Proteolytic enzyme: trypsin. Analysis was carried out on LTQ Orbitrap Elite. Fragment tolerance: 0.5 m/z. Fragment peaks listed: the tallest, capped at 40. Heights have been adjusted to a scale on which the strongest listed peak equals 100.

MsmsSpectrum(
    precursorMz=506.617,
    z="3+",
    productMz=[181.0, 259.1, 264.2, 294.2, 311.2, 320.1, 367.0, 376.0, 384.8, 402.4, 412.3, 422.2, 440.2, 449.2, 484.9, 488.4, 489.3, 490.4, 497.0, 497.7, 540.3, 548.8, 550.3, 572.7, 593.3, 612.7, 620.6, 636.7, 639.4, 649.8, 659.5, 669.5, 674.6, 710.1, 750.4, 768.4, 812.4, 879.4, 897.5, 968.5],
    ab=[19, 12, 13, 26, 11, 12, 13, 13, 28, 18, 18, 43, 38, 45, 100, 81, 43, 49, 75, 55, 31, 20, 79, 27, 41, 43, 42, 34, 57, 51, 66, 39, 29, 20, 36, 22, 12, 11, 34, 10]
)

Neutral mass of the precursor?
1516.829 Da, obtained as 3 × (m/z − 1.00728).

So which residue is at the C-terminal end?
Arginine, symbol R.

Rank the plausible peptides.
1. LAVQQVEEAQQLR[Label:13C(6)], confident

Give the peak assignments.
181.0 → y1
294.2 → y2
311.2 → y5++ or b6-H2O++
320.1 → b6++
376.0 → y6++ or b7-H2O++
384.8 → b7++
412.3 → b4
422.2 → y3
440.2 → y7++
449.2 → b8++
484.9 → b9++
540.3 → b5
548.8 → b10++
550.3 → y4
612.7 → b11++
639.4 → b6
669.5 → b12++
750.4 → y6
768.4 → b7
879.4 → y7
897.5 → b8
968.5 → b9

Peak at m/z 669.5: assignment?
The ion observed at m/z 669.5 is b12++. It represents the first 12 residues (LAVQQVEEAQQL), charge 2+.